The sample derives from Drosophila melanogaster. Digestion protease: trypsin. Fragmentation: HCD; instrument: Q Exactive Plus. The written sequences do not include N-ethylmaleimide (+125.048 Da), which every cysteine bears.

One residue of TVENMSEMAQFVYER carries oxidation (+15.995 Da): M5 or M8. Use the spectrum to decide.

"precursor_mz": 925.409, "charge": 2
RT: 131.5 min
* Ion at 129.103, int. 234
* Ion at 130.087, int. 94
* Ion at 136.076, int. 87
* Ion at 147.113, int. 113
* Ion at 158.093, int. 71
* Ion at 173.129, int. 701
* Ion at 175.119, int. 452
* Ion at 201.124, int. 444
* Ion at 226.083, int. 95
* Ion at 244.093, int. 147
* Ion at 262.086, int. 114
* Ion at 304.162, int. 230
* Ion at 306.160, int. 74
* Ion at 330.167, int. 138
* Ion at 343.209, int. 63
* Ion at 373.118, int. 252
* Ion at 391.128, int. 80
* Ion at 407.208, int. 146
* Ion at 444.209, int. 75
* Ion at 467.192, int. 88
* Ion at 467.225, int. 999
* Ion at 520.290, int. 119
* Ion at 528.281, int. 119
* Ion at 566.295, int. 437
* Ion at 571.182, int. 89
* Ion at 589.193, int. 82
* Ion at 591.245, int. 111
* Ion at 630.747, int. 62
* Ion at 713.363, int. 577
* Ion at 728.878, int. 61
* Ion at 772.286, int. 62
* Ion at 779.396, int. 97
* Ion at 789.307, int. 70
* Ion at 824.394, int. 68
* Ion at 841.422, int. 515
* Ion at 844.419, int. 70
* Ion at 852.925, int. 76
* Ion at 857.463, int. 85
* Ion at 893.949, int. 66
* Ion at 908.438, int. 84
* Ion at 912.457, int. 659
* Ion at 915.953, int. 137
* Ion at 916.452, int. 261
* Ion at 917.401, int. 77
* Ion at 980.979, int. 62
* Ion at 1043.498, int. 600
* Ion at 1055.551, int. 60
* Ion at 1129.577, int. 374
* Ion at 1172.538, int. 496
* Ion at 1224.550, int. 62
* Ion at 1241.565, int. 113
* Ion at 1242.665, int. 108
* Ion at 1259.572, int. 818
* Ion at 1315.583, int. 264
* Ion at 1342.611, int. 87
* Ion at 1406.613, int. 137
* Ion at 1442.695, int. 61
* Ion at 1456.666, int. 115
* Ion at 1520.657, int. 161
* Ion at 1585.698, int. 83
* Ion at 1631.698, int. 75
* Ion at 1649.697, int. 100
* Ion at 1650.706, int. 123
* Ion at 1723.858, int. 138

The modification is assigned to M5: TVENM[Oxidation]SEMAQFVYER. M5 accounts for y8 at 1043.498, y9 at 1172.538 and y10 at 1259.572, which M8 cannot do.

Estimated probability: 99%
Fragment assignments: Y immonium (136.076), y1-NH3 (158.093), a2 (173.129), y1 (175.119), b2 (201.124), internal EN-H2O (226.083), internal EN (244.093), internal NM[Oxidation] (262.086), y2 (304.162), b3 (330.167), internal ENM[Oxidation]-H2O (373.118), internal ENM[Oxidation] (391.128), b4 (444.209), y3 (467.225), y4 (566.295), b5 (591.245), y5 (713.363), b7-H2O (789.307), y6-NH3 (824.394), y6 (841.422), y7 (912.457), y8 (1043.498), y9 (1172.538), y10-H2O (1241.565), y10 (1259.572), y11-CH4SO (1342.611), y11 (1406.613), y12 (1520.657), y13-CH4SO (1585.698), y13-H2O (1631.698), y13 (1649.697), y13 isotope (1650.706)